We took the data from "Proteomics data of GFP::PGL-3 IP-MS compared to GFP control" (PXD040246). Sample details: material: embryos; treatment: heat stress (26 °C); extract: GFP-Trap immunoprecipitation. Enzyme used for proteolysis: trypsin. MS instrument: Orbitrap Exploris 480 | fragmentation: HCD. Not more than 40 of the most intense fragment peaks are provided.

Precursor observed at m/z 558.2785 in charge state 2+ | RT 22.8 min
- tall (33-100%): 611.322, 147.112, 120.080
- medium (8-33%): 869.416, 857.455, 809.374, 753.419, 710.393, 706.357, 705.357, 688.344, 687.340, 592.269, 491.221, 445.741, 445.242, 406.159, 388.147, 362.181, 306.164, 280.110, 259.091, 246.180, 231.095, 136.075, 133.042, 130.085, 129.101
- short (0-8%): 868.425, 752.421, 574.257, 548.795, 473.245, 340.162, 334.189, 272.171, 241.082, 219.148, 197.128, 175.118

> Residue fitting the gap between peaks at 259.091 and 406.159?
The separation is 147.068, consistent with phenylalanine (F) at residue mass 147.068.

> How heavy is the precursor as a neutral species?
Multiplying (m/z − 1.00728) by 2 gives a neutral mass of 1114.542 Da.

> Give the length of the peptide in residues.
It contains 9 residues.

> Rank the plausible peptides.
  EEFVPNQPR, confident

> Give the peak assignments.
175.118 is y1, 272.171 is y2, 611.322 is y5, 306.164 is y5(2+), 710.393 is y6, 857.455 is y7, 259.091 is b2, 406.159 is b3, 241.082 is b2-H2O, 388.147 is b3-H2O, 231.095 is a2, 197.128 is int(VP), 340.162 is int(PNQ), 120.080 is immonium F

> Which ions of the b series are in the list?
b2 and b3.